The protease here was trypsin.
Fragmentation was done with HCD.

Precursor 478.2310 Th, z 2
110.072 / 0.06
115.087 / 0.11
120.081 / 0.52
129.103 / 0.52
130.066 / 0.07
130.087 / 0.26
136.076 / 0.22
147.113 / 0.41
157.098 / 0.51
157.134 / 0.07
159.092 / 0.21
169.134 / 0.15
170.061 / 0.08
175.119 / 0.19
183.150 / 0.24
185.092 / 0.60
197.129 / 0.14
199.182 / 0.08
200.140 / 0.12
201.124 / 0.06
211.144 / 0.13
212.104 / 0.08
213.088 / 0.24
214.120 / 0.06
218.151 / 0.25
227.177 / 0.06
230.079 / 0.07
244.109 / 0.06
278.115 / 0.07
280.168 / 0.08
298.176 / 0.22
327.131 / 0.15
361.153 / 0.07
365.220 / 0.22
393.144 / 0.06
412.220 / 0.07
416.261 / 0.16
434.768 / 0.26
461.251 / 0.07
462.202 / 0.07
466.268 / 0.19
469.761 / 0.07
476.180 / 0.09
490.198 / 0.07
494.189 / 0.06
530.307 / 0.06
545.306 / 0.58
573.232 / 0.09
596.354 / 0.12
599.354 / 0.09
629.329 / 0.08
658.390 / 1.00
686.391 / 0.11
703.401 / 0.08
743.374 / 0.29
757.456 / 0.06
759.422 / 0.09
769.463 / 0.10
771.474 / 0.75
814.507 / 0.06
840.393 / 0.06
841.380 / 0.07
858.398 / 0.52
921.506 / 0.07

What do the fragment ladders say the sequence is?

The 2+ precursor at m/z 478.2310 corresponds to a neutral mass of 954.447 Da.

y ladder as read from the C-terminus, with water plus a proton (19.018) as the base:
y1 147.113: +128.095 = K
y2 218.151: +71.038 = A
y3 365.220: +147.069 = F
y4 466.268: +101.048 = T
y5 629.329: +163.061 = Y
y6 743.374: +114.045 = N
y7 858.398: +115.024 = D
MH+ exceeds the last y ion by 97.06, corresponding to P

In the b series, reading runs from the N-terminus and begins at a proton (1.007):
b2 213.088: +212.081 = maybe D + P; order not shown
b3 327.131: +114.043 = N
b4 490.198: +163.067 = Y

Assigned peptide PDNYTFAK, theoretical mass 954.445 Da.

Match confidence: 99%
Ions assigned:
120.081: imm(F)
129.103: y1-H2O
130.087: y1-NH3
136.076: imm(Y)
147.113: y1
185.092: a2
200.140: y2-H2O
201.124: y2-NH3
213.088: b2
218.151: y2
327.131: b3
365.220: y3
393.144: int DNY
462.202: a4
466.268: y4
490.198: b4
494.189: int DNYT
573.232: b5-H2O
629.329: y5
743.374: y6
840.393: y7-H2O
841.380: y7-NH3
858.398: y7